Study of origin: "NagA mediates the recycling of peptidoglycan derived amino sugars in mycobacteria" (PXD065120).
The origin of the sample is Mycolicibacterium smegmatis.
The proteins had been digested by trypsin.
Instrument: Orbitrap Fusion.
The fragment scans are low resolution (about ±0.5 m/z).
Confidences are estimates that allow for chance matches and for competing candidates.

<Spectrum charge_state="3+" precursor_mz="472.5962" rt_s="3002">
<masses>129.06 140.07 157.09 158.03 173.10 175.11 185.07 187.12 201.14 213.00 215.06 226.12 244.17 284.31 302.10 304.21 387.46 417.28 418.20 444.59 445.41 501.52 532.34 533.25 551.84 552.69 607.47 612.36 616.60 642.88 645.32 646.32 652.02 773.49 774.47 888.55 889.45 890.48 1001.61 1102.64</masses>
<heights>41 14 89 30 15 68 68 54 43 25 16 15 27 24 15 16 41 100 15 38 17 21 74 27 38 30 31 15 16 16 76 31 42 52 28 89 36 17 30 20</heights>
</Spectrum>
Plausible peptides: {"LAETLDKLDIER": 0.99}
Modified residues: none; Chemical formula: C61H106N16O22; Monoisotopic mass: 1414.7668 Da; Precursor error: +0.0 ppm; Explained intensity: 72%; Bond coverage: 11 of 11; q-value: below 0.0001; Protein: Glucose-6-phosphate 1-dehydrogenase (zwf, I7G198); Location: 123-134; Observed mass: 1414.767 Da
Labelled peaks: {"157.09": "y1-H2O or a2", "175.11": "y1", "185.07": "b2", "304.21": "y2", "387.46": "y6++", "417.28": "y3", "418.20": "y3 isotope", "444.59": "y7++", "501.52": "y8++", "532.34": "y4", "533.25": "y4 isotope", "551.84": "y9++", "612.36": "b11-H2O++", "616.60": "y10++", "642.88": "y11-H2O++", "645.32": "y5", "646.32": "y5 isotope", "652.02": "y11++", "773.49": "y6", "774.47": "y6 isotope", "888.55": "y7", "889.45": "y7 isotope", "1001.61": "y8", "1102.64": "y9"}